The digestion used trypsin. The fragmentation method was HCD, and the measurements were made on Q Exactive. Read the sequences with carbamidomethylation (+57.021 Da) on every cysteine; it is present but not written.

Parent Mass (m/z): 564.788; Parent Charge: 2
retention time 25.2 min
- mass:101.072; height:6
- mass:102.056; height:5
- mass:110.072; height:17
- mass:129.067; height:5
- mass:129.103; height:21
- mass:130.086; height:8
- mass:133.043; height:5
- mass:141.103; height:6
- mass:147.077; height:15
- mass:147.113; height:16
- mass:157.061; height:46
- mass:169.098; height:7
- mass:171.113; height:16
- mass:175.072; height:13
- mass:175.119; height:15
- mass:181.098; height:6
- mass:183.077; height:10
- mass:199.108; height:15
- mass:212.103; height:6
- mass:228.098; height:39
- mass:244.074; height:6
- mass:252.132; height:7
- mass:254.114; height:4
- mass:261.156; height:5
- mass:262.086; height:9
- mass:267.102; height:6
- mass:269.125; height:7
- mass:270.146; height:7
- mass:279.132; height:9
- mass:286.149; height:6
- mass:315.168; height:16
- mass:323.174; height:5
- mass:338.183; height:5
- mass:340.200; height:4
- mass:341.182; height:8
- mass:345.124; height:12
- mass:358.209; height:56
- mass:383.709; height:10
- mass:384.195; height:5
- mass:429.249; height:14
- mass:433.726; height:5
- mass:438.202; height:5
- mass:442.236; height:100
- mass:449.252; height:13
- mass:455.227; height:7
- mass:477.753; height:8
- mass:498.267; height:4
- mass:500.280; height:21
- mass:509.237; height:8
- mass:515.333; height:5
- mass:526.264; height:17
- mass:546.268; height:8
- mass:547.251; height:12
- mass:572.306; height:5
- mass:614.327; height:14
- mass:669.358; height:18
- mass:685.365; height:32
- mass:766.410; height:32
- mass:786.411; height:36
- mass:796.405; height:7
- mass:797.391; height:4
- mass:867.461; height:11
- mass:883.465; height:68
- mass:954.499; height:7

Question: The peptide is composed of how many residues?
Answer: The peptide has 12 residues.

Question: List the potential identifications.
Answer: SSAPTANAAPNK, probability 0.99

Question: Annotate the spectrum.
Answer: 147.113 = y1 | 261.156 = y2 | 358.209 = y3 | 429.249 = y4 | 500.280 = y5 | 614.327 = y6 | 685.365 = y7 | 786.411 = y8 | 883.465 = y9 | 442.236 = y9 2+ | 954.499 = y10 | 477.753 = y10 2+ | 175.072 = b2 | 129.103 = y1-H2O | 130.086 = y1-NH3 | 340.200 = y3-H2O | 341.182 = y3-NH3 | 433.726 = y9-NH3 2+ | 157.061 = b2-H2O | 228.098 = b3-H2O | 147.077 = a2 | 141.103 = int AP-CO | 169.098 = int AP | 171.113 = int PT-CO | 181.098 = int PT-H2O | 199.108 = int PT | 212.103 = int PN | 270.146 = int APT | 455.227 = int PTANA | 526.264 = int PTANAA

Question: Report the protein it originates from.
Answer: Replication protein A 70 kDa DNA-binding subunit (RPA1, Q5ZJJ2, Gallus gallus), residues 126 to 137.

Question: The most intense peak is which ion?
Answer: m/z 442.236 represents y9 2+, namely the last 9 residues (PTANAAPNK), charge 2+.

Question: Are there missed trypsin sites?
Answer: There are none.